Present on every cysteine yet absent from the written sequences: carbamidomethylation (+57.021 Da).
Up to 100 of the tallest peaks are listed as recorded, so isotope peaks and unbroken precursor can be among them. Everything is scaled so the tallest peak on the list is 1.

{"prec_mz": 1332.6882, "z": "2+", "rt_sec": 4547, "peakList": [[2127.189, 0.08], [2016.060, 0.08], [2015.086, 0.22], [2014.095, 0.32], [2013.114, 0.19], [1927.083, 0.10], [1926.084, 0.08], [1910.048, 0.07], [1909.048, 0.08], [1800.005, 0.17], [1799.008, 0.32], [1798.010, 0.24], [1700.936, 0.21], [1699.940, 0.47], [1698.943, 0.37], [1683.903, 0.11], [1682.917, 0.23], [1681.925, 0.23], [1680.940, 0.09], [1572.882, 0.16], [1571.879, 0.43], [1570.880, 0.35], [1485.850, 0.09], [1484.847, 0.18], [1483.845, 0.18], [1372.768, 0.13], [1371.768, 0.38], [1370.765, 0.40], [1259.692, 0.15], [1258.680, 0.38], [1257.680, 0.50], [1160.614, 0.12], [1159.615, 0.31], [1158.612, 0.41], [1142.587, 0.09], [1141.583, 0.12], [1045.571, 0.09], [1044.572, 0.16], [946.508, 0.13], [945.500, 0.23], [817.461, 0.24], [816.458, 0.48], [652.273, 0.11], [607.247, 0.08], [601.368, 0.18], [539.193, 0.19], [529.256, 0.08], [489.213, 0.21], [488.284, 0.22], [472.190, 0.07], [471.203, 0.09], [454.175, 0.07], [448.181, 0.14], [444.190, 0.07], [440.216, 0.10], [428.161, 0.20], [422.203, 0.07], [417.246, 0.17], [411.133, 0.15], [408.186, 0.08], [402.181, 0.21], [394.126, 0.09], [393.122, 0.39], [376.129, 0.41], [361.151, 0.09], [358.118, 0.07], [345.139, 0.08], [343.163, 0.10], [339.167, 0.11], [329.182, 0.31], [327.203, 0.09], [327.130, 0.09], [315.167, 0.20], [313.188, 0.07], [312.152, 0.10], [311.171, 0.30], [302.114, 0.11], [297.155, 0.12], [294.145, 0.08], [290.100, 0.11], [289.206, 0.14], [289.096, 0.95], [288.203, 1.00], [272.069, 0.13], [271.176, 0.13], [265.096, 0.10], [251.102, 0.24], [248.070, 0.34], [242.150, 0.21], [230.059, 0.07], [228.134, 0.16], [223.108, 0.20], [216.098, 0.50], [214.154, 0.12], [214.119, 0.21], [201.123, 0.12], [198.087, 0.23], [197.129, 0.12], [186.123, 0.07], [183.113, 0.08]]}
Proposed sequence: YSCQLNQVQSLIVSVESQLAEIR
Probability: 99%
Elemental formula: C114H190N32O39S
Calculated mass: 2663.3589 Da
Share of listed intensity explained: 34%
Bonds covered: 11 of 22
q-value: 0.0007
Precursor neutral mass: 2663.362 Da
Stretches of unproven order: Y1-S2, N6-S14, S17-Q18, I22-R23
Interpreted peaks:
288.203 → y2
417.246 → y3
488.284 → y4
601.368 → y5
816.458 → y7
945.500 → y8
1044.572 → y9
2013.114 → y18
251.102 → b2
411.133 → b3
539.193 → b4
652.273 → b5
271.176 → y2-NH3
393.122 → b3-H2O
223.108 → a2
297.155 → internal VQS-H2O
311.171 → internal QSL-H2O
313.188 → internal QLA
315.167 → internal VQS
327.130 → internal ESQ-H2O
329.182 → internal QSL
345.139 → internal ESQ
358.118 → internal SCQ-H2O
376.129 → internal SCQ
402.181 → internal CQL
489.213 → internal SCQL
289.206 → y2 iso1
394.126 → b3-H2O iso1
817.461 → y7 iso1
946.508 → y8 iso1
1045.571 → y9 iso1

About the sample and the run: The protease here was trypsin. MS/MS fragmentation: HCD.